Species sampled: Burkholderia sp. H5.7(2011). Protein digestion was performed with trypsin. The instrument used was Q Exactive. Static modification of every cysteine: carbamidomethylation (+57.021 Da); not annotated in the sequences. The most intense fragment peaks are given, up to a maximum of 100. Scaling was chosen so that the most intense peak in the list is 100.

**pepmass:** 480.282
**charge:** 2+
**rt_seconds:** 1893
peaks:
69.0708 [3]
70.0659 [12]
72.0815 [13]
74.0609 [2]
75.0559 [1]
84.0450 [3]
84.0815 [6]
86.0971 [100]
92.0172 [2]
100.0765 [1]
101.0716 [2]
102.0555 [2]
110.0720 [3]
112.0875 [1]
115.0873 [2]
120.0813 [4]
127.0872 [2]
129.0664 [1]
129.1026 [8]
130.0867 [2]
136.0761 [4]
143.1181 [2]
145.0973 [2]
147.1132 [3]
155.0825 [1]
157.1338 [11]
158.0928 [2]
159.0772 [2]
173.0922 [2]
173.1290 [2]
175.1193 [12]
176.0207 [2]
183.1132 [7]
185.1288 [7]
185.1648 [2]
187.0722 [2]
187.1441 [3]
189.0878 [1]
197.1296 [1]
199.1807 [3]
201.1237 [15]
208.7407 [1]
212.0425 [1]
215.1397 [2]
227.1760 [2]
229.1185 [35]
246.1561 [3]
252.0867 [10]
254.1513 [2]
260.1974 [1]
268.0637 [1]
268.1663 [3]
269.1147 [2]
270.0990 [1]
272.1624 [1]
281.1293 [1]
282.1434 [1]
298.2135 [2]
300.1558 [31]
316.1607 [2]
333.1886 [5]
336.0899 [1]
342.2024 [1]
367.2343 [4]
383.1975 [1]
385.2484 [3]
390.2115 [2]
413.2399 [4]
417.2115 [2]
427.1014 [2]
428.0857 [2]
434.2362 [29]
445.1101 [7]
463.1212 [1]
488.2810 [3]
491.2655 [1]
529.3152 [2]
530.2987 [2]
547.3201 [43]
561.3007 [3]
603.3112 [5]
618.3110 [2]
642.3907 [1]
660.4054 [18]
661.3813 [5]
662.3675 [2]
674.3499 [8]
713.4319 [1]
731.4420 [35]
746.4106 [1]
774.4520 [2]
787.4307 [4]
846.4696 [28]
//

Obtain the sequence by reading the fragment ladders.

The precursor appears at m/z 480.282 with charge 2+; its neutral mass is 958.549 Da.

The y series is read from the C-terminus and starts from water plus a proton (19.018):
y1 175.1193: +156.1015 = R
y2 246.1561: +71.0368 = A
y3 333.1886: +87.0325 = S
y4 434.2362: +101.0476 = T
y5 547.3201: +113.0839 = L/I
y6 660.4054: +113.0853 = L/I
y7 731.4420: +71.0366 = A
y8 846.4696: +115.0276 = D
Delta (MH+ - last y): 113.09 = L/I

b-ion series, N-terminus onward, starting at 1.007 (a proton):
b2 229.1185: +228.1112 = perhaps D + L/I, or E + V, or M + P (order unknown)
b3 300.1558: +71.0373 = A
b4 413.2399: +113.0841 = L/I

The matched peptide is IDALLTSAR, calculated mass 958.545 Da. Telling L from I takes more than these masses.

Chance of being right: 99%
Marked peaks: 175.1193 y1, 246.1561 y2, 333.1886 y3, 434.2362 y4, 547.3201 y5, 660.4054 y6, 731.4420 y7, 846.4696 y8, 229.1185 b2, 300.1558 b3, 413.2399 b4, 158.0928 y1-NH3, 316.1607 y3-NH3, 417.2115 y4-NH3, 529.3152 y5-H2O, 530.2987 y5-NH3, 642.3907 y6-H2O, 713.4319 y7-H2O, 282.1434 b3-H2O, 201.1237 a2, 272.1624 a3, 157.1338 internal AL-CO, 159.0772 internal SA, 185.1288 internal AL, 187.0722 internal DA, 187.1441 internal LT-CO, 189.0878 internal TS, 197.1296 internal LT-H2O, 199.1807 internal LL-CO, 215.1397 internal LT, 227.1760 internal LL, 298.2135 internal ALL, 74.0609 imm(T), 86.0971 imm(L/I), 112.0875 imm(R-NH3)